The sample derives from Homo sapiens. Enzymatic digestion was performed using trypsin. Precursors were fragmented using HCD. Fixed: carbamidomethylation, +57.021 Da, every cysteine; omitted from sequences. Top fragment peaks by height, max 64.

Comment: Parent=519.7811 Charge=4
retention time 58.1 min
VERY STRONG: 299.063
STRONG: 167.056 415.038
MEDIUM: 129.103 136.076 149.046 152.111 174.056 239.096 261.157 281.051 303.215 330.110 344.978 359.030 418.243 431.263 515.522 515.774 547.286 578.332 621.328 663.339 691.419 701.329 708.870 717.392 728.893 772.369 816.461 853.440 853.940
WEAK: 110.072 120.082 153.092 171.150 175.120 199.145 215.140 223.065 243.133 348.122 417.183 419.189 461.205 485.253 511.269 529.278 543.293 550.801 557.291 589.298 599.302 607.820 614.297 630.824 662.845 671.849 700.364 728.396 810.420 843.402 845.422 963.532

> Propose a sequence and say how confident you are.
KLESYLQNHFVGLEDRK - confident, 99%

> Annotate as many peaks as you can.
m/z 303.215: y2
m/z 152.111: y2(2+)
m/z 418.243: y3
m/z 547.286: y4
m/z 717.392: y6
m/z 816.461: y7
m/z 963.532: y8
m/z 550.801: y9(2+)
m/z 607.820: y10(2+)
m/z 671.849: y11(2+)
m/z 728.396: y12(2+)
m/z 853.440: y14(2+)
m/z 621.328: b5
m/z 557.291: b9(2+)
m/z 630.824: b10(2+)
m/z 708.870: b12(2+)
m/z 129.103: y1-H2O
m/z 529.278: y4-H2O
m/z 700.364: y6-NH3
m/z 599.302: y10-NH3(2+)
m/z 662.845: y11-H2O(2+)
m/z 663.339: y11-NH3(2+)
m/z 515.522: parent-NH3(4+)
m/z 110.072: immonium H
m/z 120.082: immonium F
m/z 136.076: immonium Y
m/z 515.774: parent-NH3(4+) iso1
m/z 728.893: y12(2+) iso1
m/z 853.940: y14(2+) iso1

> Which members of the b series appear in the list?
b5, b9, b10 and b12.